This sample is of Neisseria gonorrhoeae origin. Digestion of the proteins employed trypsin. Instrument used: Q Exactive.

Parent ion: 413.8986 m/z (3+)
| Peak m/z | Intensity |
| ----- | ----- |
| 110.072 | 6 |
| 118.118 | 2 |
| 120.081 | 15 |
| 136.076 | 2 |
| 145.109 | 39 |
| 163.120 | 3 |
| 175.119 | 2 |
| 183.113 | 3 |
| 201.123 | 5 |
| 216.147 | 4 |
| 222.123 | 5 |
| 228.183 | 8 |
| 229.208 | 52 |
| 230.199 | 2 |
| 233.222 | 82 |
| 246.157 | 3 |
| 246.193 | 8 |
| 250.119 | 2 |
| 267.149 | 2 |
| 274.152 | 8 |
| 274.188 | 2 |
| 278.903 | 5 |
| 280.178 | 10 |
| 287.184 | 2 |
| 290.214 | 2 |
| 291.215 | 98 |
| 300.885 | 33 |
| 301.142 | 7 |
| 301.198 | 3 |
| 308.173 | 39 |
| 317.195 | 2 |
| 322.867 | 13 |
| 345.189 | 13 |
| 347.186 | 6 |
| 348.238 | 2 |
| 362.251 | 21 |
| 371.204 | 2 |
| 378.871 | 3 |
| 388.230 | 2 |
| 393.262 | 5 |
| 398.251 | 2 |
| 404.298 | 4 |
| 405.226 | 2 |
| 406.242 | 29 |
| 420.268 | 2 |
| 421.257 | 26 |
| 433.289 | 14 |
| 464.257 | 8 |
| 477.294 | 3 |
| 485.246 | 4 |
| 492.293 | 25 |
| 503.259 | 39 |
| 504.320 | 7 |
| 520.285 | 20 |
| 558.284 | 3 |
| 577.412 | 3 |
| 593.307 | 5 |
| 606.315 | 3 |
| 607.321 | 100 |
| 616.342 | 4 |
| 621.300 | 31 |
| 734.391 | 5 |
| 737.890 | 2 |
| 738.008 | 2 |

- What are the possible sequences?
    [iTRAQ4plex]-YLADLNDK[iTRAQ4plex] | confident

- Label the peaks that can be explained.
  291.215: y1, 406.242: y2, 520.285: y3, 308.173: b1, 421.257: b2, 492.293: b3, 607.321: b4, 274.188: y1-NH3, 388.230: y2-H2O, 503.259: y3-NH3, 616.342: y4-NH3, 280.178: a1, 393.262: a2, 136.076: Imm-Y, 145.109: intact tag

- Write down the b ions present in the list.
  b1, b2, b3 and b4.

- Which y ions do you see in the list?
  y1, y2 and y3.

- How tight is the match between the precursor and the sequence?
  Using the theoretical m/z of 413.8990, one obtains an error of -0.9 ppm.